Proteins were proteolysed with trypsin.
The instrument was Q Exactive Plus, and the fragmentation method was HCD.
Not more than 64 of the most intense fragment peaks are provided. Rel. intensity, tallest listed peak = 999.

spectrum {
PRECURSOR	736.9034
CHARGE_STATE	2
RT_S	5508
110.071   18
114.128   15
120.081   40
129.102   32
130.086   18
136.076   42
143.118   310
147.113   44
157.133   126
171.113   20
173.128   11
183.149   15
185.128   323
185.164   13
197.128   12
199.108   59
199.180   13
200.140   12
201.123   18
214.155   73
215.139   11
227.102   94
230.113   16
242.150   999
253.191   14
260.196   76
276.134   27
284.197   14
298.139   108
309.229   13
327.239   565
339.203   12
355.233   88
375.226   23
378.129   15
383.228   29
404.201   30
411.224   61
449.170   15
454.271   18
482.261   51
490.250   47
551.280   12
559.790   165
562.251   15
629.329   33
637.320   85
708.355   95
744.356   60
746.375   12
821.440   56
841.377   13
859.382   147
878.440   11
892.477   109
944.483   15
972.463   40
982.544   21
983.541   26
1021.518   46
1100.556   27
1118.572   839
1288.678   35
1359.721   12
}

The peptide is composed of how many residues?
The peptide is 14 residues long.

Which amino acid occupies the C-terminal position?
K, that is, lysine.

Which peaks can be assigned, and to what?
y(1) +K 147.113, y(2) +I 260.196, y(3) +D 375.226, y(4) +D 490.250, y(5) +F 637.320, y(6) +A 708.355, y(7) +L 821.440, y(7)++ 411.224, y(8) +A 892.477, y(9) +E 1021.518, y(10) +P 1118.572, y(10)++ 559.790, y(12) +GI 1288.678, y(13) +A 1359.721, b(2) +IA 185.128, b(3) +G 242.150, b(4) +I 355.233, y(1)-H2O 129.102, y(1)-NH3 130.086, y(10)-H2O 1100.556, y(10)-NH3++ 551.280, a(2) 157.133, a(3) 214.155, a(4) 327.239, internal-GI-CO 143.118, internal-GI 171.113, internal-PE-CO 199.108, internal-PE 227.102, internal-PEA 298.139, internal-AGIP 339.203, internal-FDD 378.129, internal-PEALA 482.261, internal-PEALAF 629.329, Imm-F 120.081

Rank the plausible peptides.
IAGIPEALAFDDIK (99%)

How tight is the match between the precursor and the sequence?
Calculation gives m/z 736.9034, hence an error of 0.0 ppm.

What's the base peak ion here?
The ion at m/z 242.150 is b(3), corresponding to the first 3 residues (IAG), charge 1+.